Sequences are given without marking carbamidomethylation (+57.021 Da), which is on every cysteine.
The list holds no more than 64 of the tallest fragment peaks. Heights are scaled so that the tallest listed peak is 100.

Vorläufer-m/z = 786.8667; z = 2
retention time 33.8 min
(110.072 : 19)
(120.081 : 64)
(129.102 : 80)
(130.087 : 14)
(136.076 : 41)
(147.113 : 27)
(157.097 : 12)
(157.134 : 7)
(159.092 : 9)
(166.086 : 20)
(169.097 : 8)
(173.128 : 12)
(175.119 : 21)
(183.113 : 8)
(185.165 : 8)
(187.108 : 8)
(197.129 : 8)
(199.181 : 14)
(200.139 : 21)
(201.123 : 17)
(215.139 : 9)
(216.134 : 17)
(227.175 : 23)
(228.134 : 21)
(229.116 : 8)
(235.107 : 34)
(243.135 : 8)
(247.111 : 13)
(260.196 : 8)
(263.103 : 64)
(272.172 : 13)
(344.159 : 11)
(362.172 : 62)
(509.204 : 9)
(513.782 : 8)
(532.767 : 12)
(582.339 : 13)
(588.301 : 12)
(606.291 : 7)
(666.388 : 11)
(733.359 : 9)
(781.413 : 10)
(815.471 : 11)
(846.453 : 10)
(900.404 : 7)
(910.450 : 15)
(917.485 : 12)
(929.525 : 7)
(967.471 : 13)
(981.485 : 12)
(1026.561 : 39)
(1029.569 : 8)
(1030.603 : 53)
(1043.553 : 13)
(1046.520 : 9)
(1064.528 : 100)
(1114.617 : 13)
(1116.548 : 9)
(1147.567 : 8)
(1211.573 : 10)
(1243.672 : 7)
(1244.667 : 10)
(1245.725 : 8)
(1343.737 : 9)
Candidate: DFVM(ox)PGEDASFTIK
Match confidence: 99%
Close rivals: -
Theoretical neutral mass: 1571.7178 Da
Precursor mass error: +0.7 ppm
Measured neutral mass: 1571.719 Da
Order not shown by the fragments: D1-F2, A9-T12
Annotated peaks:
m/z 147.113: y1
m/z 260.196: y2
m/z 666.388: y6
m/z 781.413: y7
m/z 910.450: y8
m/z 967.471: y9
m/z 1064.528: y10
m/z 532.767: y10++
m/z 1211.573: y11
m/z 606.291: y11++
m/z 263.103: b2
m/z 362.172: b3
m/z 509.204: b4
m/z 129.102: y1-H2O
m/z 130.087: y1-NH3
m/z 1046.520: y10-H2O
m/z 1147.567: y11-CH4SO
m/z 344.159: b3-H2O
m/z 235.107: a2
m/z 197.129: internal TI-H2O
m/z 215.139: internal TI
m/z 247.111: internal VM(ox)
m/z 120.081: F immonium

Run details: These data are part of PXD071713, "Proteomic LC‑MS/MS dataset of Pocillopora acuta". Sample source (organism): Pocillopora acuta. The peptides come from proteins digested with trypsin. The instrument was Q Exactive HF, and the fragmentation method was HCD.